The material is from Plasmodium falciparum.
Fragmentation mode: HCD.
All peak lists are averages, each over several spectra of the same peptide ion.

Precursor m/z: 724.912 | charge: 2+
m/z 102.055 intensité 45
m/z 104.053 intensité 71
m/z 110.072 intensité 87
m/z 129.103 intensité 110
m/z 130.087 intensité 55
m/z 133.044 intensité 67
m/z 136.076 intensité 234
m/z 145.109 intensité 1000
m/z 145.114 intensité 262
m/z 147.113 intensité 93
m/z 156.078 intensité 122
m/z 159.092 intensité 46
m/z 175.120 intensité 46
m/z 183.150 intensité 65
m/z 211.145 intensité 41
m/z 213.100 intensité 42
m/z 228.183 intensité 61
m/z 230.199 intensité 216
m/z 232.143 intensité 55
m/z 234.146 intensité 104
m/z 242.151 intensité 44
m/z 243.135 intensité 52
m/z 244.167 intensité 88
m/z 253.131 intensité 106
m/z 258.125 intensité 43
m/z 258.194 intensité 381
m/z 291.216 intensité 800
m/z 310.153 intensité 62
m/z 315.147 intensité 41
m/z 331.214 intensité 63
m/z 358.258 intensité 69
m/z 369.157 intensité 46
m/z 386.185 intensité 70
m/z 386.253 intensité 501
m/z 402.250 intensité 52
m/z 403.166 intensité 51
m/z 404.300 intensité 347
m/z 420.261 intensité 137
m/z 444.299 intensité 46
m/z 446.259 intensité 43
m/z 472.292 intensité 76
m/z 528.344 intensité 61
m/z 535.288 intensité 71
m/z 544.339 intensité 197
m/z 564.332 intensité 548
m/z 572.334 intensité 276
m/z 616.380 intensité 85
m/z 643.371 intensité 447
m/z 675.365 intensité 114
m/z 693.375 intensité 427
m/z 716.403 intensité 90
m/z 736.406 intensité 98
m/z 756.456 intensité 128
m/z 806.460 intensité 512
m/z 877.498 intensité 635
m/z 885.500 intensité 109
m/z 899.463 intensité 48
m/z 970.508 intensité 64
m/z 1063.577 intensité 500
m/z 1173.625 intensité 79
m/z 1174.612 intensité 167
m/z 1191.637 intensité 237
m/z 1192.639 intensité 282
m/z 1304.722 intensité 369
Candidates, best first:
1) [+144.1021]-LQWALEC[+57.0215]LK[+144.1021] (99%)
Bond coverage: 8 of 8 | Protein match: Aminopeptidase N (M1AAP, O96935) | Position in protein: 422-430 | Taxon: Plasmodium falciparum | Residues whose order the peaks leave open: none
Marked peaks:
* 102.055 = imm E
* 133.044 = imm C(cam)
* 145.109 = tag ion
* 159.092 = imm W
* 230.199 = a1
* 243.135 = internal-LE
* 258.125 = internal-WA
* 258.194 = b1
* 291.216 = y1
* 315.147 = internal-QW
* 358.258 = a2
* 386.185 = internal-QWA
* 386.253 = b2
* 403.166 = internal-LEC[+57.0215]
* 404.300 = y2
* 544.339 = a3
* 564.332 = y3
* 572.334 = b3
* 643.371 = b4
* 675.365 = y4-H2O
* 693.375 = y4
* 716.403 = precursor-NH3^2+
* 756.456 = b5
* 806.460 = y5
* 877.498 = y6
* 885.500 = b6
* 1063.577 = y7
* 1173.625 = y8-H2O
* 1174.612 = y8-NH3
* 1191.637 = y8
* 1192.639 = y8 13C